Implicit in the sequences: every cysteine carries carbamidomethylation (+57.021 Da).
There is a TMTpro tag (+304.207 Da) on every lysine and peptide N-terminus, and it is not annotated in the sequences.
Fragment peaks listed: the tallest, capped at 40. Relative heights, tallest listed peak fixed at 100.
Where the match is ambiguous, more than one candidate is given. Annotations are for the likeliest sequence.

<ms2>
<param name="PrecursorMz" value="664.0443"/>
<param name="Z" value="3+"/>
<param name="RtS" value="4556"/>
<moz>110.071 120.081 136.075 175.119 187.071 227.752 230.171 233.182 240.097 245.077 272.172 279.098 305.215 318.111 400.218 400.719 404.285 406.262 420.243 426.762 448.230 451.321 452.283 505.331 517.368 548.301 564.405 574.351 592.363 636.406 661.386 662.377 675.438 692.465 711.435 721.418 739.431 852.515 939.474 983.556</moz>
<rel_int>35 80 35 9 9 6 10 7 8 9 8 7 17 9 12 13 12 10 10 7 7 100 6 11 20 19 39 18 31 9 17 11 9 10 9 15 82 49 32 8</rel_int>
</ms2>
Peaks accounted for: 120.081 imm(F), 187.071 internal AD, 245.077 internal DE, 305.215 tag ion, 318.111 internal MAD, 406.262 b1, 451.321 y1, 505.331 b2, 564.405 y2, 574.351 b3-H2O, 592.363 b3, 675.438 y3-NH3, 692.465 y3, 711.435 a4, 721.418 b4-H2O, 739.431 b4, 852.515 b5, 983.556 b6
Possible identities:
1. TVSFIMADEQLK - 0.99
Modified residues: only the fixed ones; Monoisotopic mass: 1989.1102 Da; Mass error: +0.4 ppm; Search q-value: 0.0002; Taxon: Homo sapiens; Precursor neutral mass: 1989.111 Da; Order not fixed by the main ion series: A7-E9

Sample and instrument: The sample analysed here came from Homo sapiens. The sample: material: cells. Proteolytic enzyme: trypsin. Fragmentation: HCD.